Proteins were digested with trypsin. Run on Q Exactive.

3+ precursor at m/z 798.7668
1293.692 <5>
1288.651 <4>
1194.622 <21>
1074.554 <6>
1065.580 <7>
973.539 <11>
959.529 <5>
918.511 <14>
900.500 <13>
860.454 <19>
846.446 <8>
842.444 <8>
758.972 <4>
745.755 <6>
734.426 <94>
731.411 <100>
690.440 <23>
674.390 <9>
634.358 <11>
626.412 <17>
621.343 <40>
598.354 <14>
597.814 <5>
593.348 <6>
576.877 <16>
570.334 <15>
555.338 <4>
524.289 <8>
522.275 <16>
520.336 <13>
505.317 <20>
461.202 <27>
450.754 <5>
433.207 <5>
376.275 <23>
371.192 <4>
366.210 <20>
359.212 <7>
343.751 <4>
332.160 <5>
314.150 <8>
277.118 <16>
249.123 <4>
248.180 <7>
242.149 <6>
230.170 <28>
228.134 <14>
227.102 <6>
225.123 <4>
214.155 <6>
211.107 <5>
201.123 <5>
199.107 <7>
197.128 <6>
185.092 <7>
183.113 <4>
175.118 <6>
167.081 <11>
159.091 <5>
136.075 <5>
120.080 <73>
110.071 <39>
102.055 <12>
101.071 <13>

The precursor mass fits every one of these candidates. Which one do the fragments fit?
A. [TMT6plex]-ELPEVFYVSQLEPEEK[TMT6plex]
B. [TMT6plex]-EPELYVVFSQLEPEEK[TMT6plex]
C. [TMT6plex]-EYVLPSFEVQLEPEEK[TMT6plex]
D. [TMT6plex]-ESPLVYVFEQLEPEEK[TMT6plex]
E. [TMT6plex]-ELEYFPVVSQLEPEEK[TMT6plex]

C, which is [TMT6plex]-EYVLPSFEVQLEPEEK[TMT6plex]. Totals of matched b and y ions: 9 for A, 9 for B, 15 for C, 10 for D and 9 for E.

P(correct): 0.99
Peak labels: 101.071 [immonium Q], 102.055 [immonium E], 120.080 [immonium F], 136.075 [immonium Y], 167.081 [internal PS-H2O], 185.092 [internal PS], 199.107 [internal EP-CO], 214.155 [internal QL-CO], 227.102 [internal EP], 228.134 [internal VQ], 230.170 [cleaved tag], 242.149 [internal QL], 249.123 [internal FE-CO], 277.118 [internal FE], 314.150 [internal PSF-H2O], 332.160 [internal PSF], 359.212 [b1+], 366.210 [y4++], 371.192 [internal QLE], 376.275 [y1+], 461.202 [internal PSFE], 505.317 [y2+], 522.275 [b2+], 593.348 [a3+], 621.343 [b3+], 634.358 [y3+], 731.411 [y4+], 734.426 [b4+], 842.444 [y5-H2O+], 860.454 [y5+], 900.500 [b6-H2O+], 918.511 [b6+], 973.539 [y6+], 1065.580 [b7+], 1194.622 [b8+], 1293.692 [b9+]
Probable second peptide in the scan: [TMT6plex]-VK[TMT6plex]PQQLVQHFEIDVDIFEPQGIR (4+), giving 175.118 [y1+], 570.334 [y5+], 846.446 [y7+], 959.529 [y8+], 1074.554 [y9+], 1288.651 [y11+]